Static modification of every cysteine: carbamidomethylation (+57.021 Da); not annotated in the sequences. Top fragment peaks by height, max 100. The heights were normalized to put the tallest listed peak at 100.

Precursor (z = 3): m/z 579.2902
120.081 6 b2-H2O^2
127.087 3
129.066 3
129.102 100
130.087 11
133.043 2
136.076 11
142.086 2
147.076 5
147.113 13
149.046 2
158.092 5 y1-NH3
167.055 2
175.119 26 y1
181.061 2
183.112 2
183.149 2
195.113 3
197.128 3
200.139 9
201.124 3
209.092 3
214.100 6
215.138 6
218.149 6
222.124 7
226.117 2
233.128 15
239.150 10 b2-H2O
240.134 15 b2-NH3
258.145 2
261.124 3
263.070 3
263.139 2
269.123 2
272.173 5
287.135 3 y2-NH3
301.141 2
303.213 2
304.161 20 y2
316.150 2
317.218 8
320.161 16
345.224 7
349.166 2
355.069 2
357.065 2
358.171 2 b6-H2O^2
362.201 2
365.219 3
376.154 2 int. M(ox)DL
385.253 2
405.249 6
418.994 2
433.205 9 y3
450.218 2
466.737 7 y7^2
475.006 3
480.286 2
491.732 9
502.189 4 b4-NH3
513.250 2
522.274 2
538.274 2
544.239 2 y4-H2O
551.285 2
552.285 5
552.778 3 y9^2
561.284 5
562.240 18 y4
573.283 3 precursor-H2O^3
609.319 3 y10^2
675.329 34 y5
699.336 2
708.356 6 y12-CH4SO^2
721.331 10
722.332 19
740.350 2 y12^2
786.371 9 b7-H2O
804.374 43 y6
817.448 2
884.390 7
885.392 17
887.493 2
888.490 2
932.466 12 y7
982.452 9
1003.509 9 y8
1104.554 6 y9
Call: QKM(ox)DLTAKELEEER - near certain
Modifications: oxidation on M3
Precursor error: +1.7 ppm
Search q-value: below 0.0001
Measured neutral mass: 1734.849 Da
Stretches of unproven order: Q1-K2, M3-D4

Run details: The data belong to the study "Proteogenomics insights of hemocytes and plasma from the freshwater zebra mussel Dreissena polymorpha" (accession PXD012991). Derived from Dreissena polymorpha. Cleavage enzyme: trypsin. Which instrument? Q Exactive.